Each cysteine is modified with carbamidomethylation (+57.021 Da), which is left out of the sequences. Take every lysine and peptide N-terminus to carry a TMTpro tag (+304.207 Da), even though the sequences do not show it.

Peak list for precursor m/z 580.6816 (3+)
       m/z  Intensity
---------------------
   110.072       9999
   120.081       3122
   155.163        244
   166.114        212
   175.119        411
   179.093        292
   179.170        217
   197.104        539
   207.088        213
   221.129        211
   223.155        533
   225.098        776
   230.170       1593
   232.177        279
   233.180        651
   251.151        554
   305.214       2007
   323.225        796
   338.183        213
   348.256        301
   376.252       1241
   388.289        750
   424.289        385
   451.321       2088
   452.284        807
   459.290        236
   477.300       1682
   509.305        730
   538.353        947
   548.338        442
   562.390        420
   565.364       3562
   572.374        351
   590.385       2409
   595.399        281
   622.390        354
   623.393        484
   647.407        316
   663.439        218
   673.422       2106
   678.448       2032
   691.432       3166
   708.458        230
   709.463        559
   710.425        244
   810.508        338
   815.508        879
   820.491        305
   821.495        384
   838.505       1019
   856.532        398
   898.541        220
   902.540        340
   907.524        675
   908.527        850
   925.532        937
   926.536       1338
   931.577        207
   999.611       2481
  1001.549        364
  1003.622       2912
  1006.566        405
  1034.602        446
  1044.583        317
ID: ATLTFSHLNK
Reliability: 99%
Mods: only the fixed ones; Elemental formula: C67[13C]14H132N16[15N]4O21; Calculated monoisotopic mass: 1739.0227 Da; Matched intensity: 67%; Bonds covered: 9 of 9; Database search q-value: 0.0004; Protein match: Myomesin-1 (MYOM1, P52179); Position in protein: 465-474; Species: Homo sapiens
Ion assignments:
* 110.072 = immonium H
* 565.364 = y2
* 691.432 = b4
* 120.081 = immonium F
* 590.385 = b3
* 673.422 = b4-H2O
* 451.321 = y1
* 678.448 = y3
* 305.214 = intact tag
* 477.300 = b2
* 376.252 = b1
* 838.505 = b5
* 925.532 = b6
* 815.508 = y4
* 225.098 = int(SH)
* 907.524 = b6-H2O
* 251.151 = int(HL)
* 197.104 = int(SH-CO)
* 223.155 = int(HL-CO)
* 548.338 = y2-NH3
* 562.390 = a3
* 572.374 = b3-H2O
* 902.540 = y5
* 810.508 = a5
* 1044.583 = b7-H2O
* 820.491 = b5-H2O
* 348.256 = a1
* 459.290 = b2-H2O
* 663.439 = a4
* 207.088 = int(SH-H2O)
* 338.183 = int(SHL)

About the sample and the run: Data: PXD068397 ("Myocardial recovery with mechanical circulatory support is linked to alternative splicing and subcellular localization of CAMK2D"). The specimen is from Homo sapiens. The digestion used trypsin. These spectra were measured on Q Exactive HF-X. Processing: isotope clusters collapsed and converted to charge 1; other peaks left as measured.